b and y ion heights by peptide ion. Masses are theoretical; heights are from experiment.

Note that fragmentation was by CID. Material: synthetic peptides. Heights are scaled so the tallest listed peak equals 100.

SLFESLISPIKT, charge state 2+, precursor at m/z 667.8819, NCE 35
(545.329,100) [y_5+];(790.435,95) [b_7+];(458.297,46) [y_4+];
(1087.603,41) [b_10+];(877.467,34) [b_8+];(567.824,33) [y_10++];
(677.350,20) [b_6+];(858.529,18) [y_8+];(608.353,16) [b_11++];
(248.160,15) [y_2+];(1134.641,15) [y_10+];(1215.698,13) [b_11+];
(987.572,10) [y_9+];(477.234,9) [b_4+];(771.497,5) [y_7+];
(564.266,4) [b_5+];(348.192,4) [b_3+];(201.123,3) [b_2+];
(974.519,2) [b_9+];(361.245,1) [y_3+];(624.366,1) [y_11++];
(494.290,1) [y_9++];(429.768,1) [y_8++]

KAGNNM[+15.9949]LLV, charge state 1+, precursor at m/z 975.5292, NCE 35
(858.450,100) [b_8+];(745.366,23) [b_7+];(847.434,18) [y_8+];
(776.397,12) [y_7+];(632.282,10) [b_6+];(485.247,3) [b_5+];
(371.204,3) [b_4+];(491.290,2) [y_4+];(719.376,2) [y_6+];
(605.333,1) [y_5+];(344.254,1) [y_3+]

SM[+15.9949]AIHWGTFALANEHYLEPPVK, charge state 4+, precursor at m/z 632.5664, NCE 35
(765.064,100) [y_20+++];(740.893,42) [y_13++];(741.385,42) [y_19+++];
(648.833,38) [y_11++];(705.375,35) [y_12++];(613.314,34) [y_10++];
(703.690,22) [y_18+++];(742.334,19) [b_6+];(543.287,14) [y_14+++];
(814.075,14) [y_21+++];(814.428,14) [y_14++];(559.758,13) [b_10++];
(556.255,13) [b_5+];(556.293,13) [y_9++];(440.287,13) [y_4+];
(524.239,10) [b_9++];(651.819,10) [b_12++];(893.462,9) [y_16++];
(900.403,9) [b_8+];(841.891,7) [b_15++];(494.265,7) [y_13+++];
(864.951,7) [y_15++];(761.362,6) [b_20+++];(450.705,6) [b_8++];
(561.596,6) [b_15+++];(569.329,6) [y_5+];(986.502,6) [y_17++];
(799.356,6) [b_7+];(682.413,5) [y_6+];(708.840,5) [b_13++];
(794.384,5) [b_21+++];(658.004,5) [y_17+++];(235.075,5) [b_2+];
(653.645,5) [b_17+++];(773.361,4) [b_14++];(845.477,4) [y_7+];
(470.586,4) [y_12+++];(576.970,4) [y_15+++];(1118.509,4) [b_10+];
(615.951,4) [b_16+++];(616.300,4) [b_11++];(306.112,3) [b_3+];
(371.198,3) [y_9+++];(371.671,3) [b_6++];(979.965,3) [b_17++];
(923.422,3) [b_16++];(419.196,2) [b_4+];(1047.472,2) [b_9+];
(328.183,2) [y_8+++];(400.181,2) [b_7++];(982.536,2) [y_8+];
(423.242,2) [y_7++];(432.891,2) [y_11+++];(285.168,1) [y_5++];
(343.234,1) [y_3+];(246.181,1) [y_2+];(1111.573,1) [y_19++];
(1111.578,1) [y_9+];(1231.593,1) [b_11+];(1147.092,1) [y_20++];
(278.631,1) [b_5++];(1225.621,1) [y_10+];(1141.539,1) [b_20++];
(1296.658,1) [y_11+]

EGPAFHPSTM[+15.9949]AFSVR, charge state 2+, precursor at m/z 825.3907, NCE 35
(639.289,100) [b_6+];(1011.493,64) [y_9+];(1148.552,23) [y_10+];
(760.869,20) [y_14++];(732.359,9) [y_13++];(574.779,5) [y_10++];
(502.230,3) [b_5+];(648.314,3) [y_11++];(1142.494,2) [b_11+];
(736.341,2) [b_7+];(914.440,2) [y_8+];(1295.620,2) [y_11+];
(579.325,2) [y_5+];(506.250,2) [y_9++];(508.288,2) [y_4+];
(683.832,1) [y_12++];(726.360,1) [y_6+];(1289.562,1) [b_12+];
(361.219,1) [y_3+];(355.161,1) [b_4+];(571.750,1) [b_11++];
(738.335,1) [b_14++];(688.801,1) [b_13++];(274.187,1) [y_2+];
(645.285,1) [b_12++];(924.421,1) [b_9+];(412.190,1) [b_8++];
(1071.456,1) [b_10+];(1376.594,1) [b_13+];(536.232,1) [b_10++];
(414.208,1) [y_7++]

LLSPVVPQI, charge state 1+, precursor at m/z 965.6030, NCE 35
(609.397,100) [b_6+];(357.213,49) [y_3+];(652.403,34) [y_6+];
(739.435,16) [y_7+];(834.508,11) [b_8+];(456.282,7) [y_4+];
(510.329,4) [b_5+];(706.450,2) [b_7+];(852.519,1) [y_8+];
(411.260,1) [b_4+];(555.350,1) [y_5+];(314.207,1) [b_3+]

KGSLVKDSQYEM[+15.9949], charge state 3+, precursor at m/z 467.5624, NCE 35
(618.317,100) [b_11++];(485.308,27) [b_5+];(553.796,21) [b_10++];
(472.264,20) [b_9++];(166.053,19) [y_1+];(458.159,12) [y_3+];
(295.096,10) [y_2+];(458.689,8) [y_7++];(408.235,6) [b_8++];
(307.205,5) [b_6++];(364.719,4) [b_7++];(386.240,4) [b_4+];
(788.277,4) [y_6+];(186.124,3) [b_2+];(586.218,3) [y_4+];
(673.250,2) [y_5+];(608.282,1) [y_10++];(613.403,1) [b_6+];
(636.792,1) [y_11++];(243.158,1) [b_5++];(916.372,1) [y_7+];
(508.224,1) [y_8++];(728.430,1) [b_7+];(815.462,1) [b_8+];
(273.156,1) [b_3+];(943.521,1) [b_9+];(193.624,1) [b_4++]

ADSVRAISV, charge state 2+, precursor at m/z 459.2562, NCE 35
(713.394,100) [b_7+];(205.118,60) [y_2+];(400.717,26) [b_8++];
(800.426,26) [b_8+];(357.201,20) [b_7++];(731.441,20) [y_7+];
(545.341,16) [y_5+];(187.071,13) [b_2+];(366.224,9) [y_7++];
(600.310,6) [b_6+];(529.273,6) [b_5+];(644.409,5) [y_6+];
(274.103,3) [b_3+];(318.202,3) [y_3+];(389.239,3) [y_4+];
(373.172,2) [b_4+];(265.140,2) [b_5++];(423.738,1) [y_8++];
(300.659,1) [b_6++];(846.468,1) [y_8+];(273.174,1) [y_5++];
(322.708,1) [y_6++]

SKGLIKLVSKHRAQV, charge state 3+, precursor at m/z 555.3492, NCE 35
(773.981,100) [b_14++];(724.957,30) [y_13++];(610.342,4) [y_5+];
(527.853,4) [b_10++];(499.324,3) [b_5+];(639.904,3) [y_11++];
(519.314,3) [y_9++];(473.283,2) [y_4+];(583.362,2) [y_10++];
(696.446,2) [y_12++];(216.134,1) [b_2+];(709.951,1) [b_13++];
(413.238,1) [y_7++];(305.675,1) [y_5++];(839.571,1) [b_8+];
(463.805,1) [b_9++];(825.469,1) [y_7+];(674.433,1) [b_12++];
(386.240,1) [b_4+];(1054.698,1) [b_10+];(924.537,1) [y_8+];
(738.437,1) [y_6+];(926.603,1) [b_9+];(420.289,1) [b_8++];
(596.382,1) [b_11++];(740.503,1) [b_7+];(370.755,1) [b_7++];
(1037.621,1) [y_9+];(627.419,1) [b_6+];(317.182,1) [y_3+];
(314.213,1) [b_6++];(246.145,1) [y_2+];(237.145,1) [y_4++];
(273.156,1) [b_3+]

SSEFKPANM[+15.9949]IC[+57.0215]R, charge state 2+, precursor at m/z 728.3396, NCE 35
(877.402,100) [y_7+];(576.786,12) [y_9++];(451.182,10) [b_4+];
(1005.497,7) [y_8+];(304.114,7) [b_3+];(503.252,4) [y_8++];
(709.312,3) [y_5+];(641.284,3) [b_11++];(641.308,3) [y_10++];
(439.205,2) [y_7++];(579.277,2) [b_5+];(780.349,2) [y_6+];
(684.824,2) [y_11++];(1152.565,2) [y_9+];(676.330,1) [b_6+];
(595.269,1) [y_4+];(335.150,1) [y_2+];(448.234,1) [y_3+];
(861.410,1) [b_8+];(1281.560,1) [b_11+];(1281.608,1) [y_10+];
(747.367,1) [b_7+];(561.268,1) [b_10++];(1121.530,1) [b_10+];
(1008.445,1) [b_9+];(374.187,1) [b_7++];(431.209,1) [b_8++];
(1368.640,1) [y_11+]

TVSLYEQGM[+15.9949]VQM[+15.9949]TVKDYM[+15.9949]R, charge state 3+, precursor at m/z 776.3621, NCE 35
(817.870,100) [y_13++];(725.330,50) [y_11++];(602.278,37) [y_9++];
(1020.465,24) [y_16++];(821.404,20) [b_7+];(928.456,18) [y_7+];
(538.249,18) [y_8++];(728.340,17) [y_5+];(564.303,16) [b_5+];
(600.245,15) [y_4+];(693.345,15) [b_6+];(1076.984,10) [b_18++];
(1025.461,10) [b_9+];(864.421,9) [b_15++];(827.408,9) [y_6+];
(878.425,9) [b_8+];(921.934,8) [b_16++];(1124.529,8) [b_10+];
(401.239,8) [b_4+];(288.155,8) [b_3+];(485.218,8) [y_3+];
(364.673,7) [y_5++];(1003.466,6) [b_17++];(1113.516,5) [y_18++];
(1252.588,4) [b_11+];(1203.550,4) [y_9+];(322.154,3) [y_2+];
(300.626,3) [y_4++];(414.208,2) [y_6++];(1399.623,2) [b_12+];
(243.112,2) [y_3++];(1075.491,2) [y_8+];(1302.618,1) [y_10+];
(1599.739,1) [b_14+];(1506.675,1) [y_12+];(1500.671,1) [b_13+]

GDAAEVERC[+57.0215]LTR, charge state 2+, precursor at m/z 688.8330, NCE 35
(602.809,100) [y_10++];(467.250,6) [y_7++];(549.281,3) [y_4+];
(1202.547,3) [b_11+];(705.382,2) [y_5+];(1101.499,1) [b_10+];
(828.385,1) [b_8+];(672.284,1) [b_7+];(444.173,1) [b_5+];
(660.322,1) [y_11++];(244.093,1) [b_3+];(389.251,1) [y_3+];
(531.772,1) [y_8++];(567.290,1) [y_9++];(276.167,1) [y_2+];
(988.415,1) [b_9+];(543.241,1) [b_6+];(315.130,1) [b_4+];
(601.777,1) [b_11++];(834.425,1) [y_6+];(933.493,1) [y_7+];
(551.253,1) [b_10++];(417.716,1) [y_6++];(414.696,1) [b_8++];
(1204.610,1) [y_10+];(494.711,1) [b_9++];(1062.536,1) [y_8+];
(1133.573,1) [y_9+]